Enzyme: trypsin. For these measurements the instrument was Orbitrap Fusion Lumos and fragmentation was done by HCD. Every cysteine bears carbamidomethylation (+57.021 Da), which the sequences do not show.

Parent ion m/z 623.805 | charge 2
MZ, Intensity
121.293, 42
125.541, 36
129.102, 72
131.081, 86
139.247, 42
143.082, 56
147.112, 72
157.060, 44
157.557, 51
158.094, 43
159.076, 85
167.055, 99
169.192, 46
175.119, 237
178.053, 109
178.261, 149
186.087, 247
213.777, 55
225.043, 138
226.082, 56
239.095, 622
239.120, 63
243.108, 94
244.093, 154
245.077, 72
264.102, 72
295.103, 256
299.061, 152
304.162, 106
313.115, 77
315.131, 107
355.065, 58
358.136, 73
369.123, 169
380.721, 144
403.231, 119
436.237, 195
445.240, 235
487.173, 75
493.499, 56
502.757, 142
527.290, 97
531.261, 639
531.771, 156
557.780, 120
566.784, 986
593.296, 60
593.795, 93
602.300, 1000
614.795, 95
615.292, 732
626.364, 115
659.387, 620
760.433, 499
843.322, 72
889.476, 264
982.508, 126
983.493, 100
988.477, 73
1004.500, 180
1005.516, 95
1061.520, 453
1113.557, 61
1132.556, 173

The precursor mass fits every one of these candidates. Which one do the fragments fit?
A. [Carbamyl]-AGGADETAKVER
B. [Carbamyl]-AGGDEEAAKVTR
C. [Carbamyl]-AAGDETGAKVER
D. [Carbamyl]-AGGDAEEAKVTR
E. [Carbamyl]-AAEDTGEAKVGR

C
Series b and y, matched ions: 5 for A, 3 for B, 18 for C, 3 for D and 8 for E.

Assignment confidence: 85%
What each peak is: 566.784 = y11²⁺, 615.292 = precursor-NH3²⁺, 531.261 = y10²⁺, 659.387 = y6, 760.433 = y7, 1061.520 = y10, 889.476 = y8, 186.087 = b2, 175.119 = y1, 445.240 = y8²⁺, 436.237 = y8-H2O²⁺, 1004.500 = y9, 1132.556 = y11, 244.093 = internal-AGD, 380.721 = y7²⁺, 502.757 = y9²⁺, 557.780 = y11-H2O²⁺, 403.231 = y3, 304.162 = y2, 614.795 = precursor-H2O²⁺, 243.108 = b3, 131.081 = internal-TG-CO, 159.076 = internal-TG, 487.173 = b5, 358.136 = b4, 245.077 = internal-DE, 158.094 = a2